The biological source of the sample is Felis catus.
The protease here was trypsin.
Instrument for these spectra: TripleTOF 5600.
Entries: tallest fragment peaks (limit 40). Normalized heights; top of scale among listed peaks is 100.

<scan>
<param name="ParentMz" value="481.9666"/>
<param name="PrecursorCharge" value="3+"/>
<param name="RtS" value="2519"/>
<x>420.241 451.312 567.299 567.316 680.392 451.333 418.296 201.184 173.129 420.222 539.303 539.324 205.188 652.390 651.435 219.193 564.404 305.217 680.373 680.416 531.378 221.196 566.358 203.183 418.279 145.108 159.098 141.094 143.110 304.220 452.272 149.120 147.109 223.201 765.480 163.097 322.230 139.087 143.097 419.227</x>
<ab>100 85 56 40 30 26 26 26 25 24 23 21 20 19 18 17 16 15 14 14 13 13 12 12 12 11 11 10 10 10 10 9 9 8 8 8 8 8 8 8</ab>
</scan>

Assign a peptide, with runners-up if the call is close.
[+304.2054]-DFLLSLK[+304.2054] (secure, 99%)

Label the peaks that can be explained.
b1	420.241
y2	564.404
b2	567.316
y3	651.435
a3	652.390
b3	680.392